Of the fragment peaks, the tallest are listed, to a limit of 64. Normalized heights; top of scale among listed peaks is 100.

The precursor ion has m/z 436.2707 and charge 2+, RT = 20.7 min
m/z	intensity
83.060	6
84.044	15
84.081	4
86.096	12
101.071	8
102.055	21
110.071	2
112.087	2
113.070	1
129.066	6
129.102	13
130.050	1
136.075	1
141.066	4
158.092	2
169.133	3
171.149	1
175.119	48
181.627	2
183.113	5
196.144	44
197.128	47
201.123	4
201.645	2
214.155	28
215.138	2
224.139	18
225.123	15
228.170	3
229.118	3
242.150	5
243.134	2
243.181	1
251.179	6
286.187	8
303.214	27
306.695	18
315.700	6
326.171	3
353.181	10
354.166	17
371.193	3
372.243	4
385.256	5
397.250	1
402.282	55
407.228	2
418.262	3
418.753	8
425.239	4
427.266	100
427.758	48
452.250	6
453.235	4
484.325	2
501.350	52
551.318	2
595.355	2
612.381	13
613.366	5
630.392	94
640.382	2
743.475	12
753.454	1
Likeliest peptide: QLEVVKR - 0.99
Chemical formula: C38H70N12O11; Calculated mass: 870.5287 Da; Error: -2.1 ppm; Taxon: Arabidopsis thaliana; Order not shown by the fragments: none
Ions assigned: immonium E-H2O at 84.04, immonium K-NH3 at 84.08, immonium L/I at 86.10, a1 at 101.07, immonium E at 102.06, immonium R-NH3 at 112.09, y1-NH3 at 158.09, y1 at 175.12, internal EV-CO at 201.12, a2 at 214.16, internal LE-CO at 215.14, b2-H2O at 224.14, b2-NH3 at 225.12, internal VK at 228.17, internal EV at 229.12, b2 at 242.15, internal LE at 243.13, y4²⁺ at 251.18, y2-NH3 at 286.19, y2 at 303.21, y5-H2O²⁺ at 306.70, y5²⁺ at 315.70, b3-H2O at 353.18, b3-NH3 at 354.17, b3 at 371.19, y6²⁺ at 372.24, y3-NH3 at 385.26, y3 at 402.28, parent-H2O²⁺ at 427.27, parent-NH3²⁺ at 427.76, b4-H2O at 452.25, b4-NH3 at 453.24, y4-NH3 at 484.33, y4 at 501.35, b5-H2O at 551.32, y5-H2O at 612.38, y5-NH3 at 613.37, y5 at 630.39, y6 at 743.48

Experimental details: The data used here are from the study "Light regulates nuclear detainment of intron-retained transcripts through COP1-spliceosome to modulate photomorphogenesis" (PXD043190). The sample was prepared from Arabidopsis thaliana. Experimental condition: genotype: DCS2 overexpression (YFP tag); treatment: immunoprecipitation bait DCS2 (YFP tag). Digestion of the proteins employed trypsin. The instrument was Orbitrap Fusion, and the fragmentation method was HCD.